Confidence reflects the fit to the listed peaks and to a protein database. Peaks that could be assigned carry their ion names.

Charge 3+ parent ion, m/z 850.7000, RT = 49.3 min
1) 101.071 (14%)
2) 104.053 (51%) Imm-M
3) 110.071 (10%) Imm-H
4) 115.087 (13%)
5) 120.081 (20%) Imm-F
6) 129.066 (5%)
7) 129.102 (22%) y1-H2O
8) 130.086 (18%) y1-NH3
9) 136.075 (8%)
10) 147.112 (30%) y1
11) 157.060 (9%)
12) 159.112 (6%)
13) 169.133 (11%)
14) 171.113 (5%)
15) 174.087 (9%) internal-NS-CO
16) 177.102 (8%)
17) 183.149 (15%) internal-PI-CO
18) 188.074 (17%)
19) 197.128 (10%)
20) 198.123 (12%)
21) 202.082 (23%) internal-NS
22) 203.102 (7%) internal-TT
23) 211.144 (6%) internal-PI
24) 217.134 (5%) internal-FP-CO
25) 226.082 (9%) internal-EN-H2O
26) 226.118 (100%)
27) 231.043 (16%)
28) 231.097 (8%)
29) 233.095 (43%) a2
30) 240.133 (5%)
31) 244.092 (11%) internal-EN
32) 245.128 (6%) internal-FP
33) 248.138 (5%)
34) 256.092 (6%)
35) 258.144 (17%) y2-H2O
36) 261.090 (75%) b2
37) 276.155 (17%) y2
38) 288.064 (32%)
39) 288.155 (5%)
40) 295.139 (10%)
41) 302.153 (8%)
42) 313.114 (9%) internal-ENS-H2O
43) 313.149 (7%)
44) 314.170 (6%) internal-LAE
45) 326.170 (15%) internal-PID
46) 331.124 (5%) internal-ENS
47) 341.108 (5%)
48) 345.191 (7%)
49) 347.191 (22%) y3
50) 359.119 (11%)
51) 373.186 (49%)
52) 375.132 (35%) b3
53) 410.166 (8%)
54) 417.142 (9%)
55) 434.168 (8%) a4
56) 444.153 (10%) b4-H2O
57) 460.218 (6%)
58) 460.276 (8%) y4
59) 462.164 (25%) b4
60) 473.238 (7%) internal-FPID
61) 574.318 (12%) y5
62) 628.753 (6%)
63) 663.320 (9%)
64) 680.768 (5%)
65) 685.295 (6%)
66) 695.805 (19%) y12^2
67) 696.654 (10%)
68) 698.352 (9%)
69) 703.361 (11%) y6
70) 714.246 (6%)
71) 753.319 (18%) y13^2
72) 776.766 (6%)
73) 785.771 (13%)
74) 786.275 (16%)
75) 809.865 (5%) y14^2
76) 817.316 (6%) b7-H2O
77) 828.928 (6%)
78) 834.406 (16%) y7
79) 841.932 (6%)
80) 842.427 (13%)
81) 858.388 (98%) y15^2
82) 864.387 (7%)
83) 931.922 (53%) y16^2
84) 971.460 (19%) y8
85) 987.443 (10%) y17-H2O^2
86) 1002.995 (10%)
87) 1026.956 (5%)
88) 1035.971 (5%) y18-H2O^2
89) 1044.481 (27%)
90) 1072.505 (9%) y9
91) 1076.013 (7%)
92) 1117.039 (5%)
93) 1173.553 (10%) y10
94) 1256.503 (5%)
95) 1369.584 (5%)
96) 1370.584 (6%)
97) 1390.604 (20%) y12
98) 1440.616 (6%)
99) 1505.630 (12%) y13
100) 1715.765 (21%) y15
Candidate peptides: {"MENSPQ(deam)FPIDGC(cam)TTHMENLAEK": "moderate", "MENSPQFPIDGC(cam)TTHMENLAEK selected as M+1": "very weak"}
The extra dalton could be deamidation or an isotope peak.

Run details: The sample material stems from Homo sapiens. Experimental condition: strain: HEK293; material: cells; extract: total proteome; method: SILAC labelling; fraction: 04. The protease here was trypsin. Frag. method: HCD.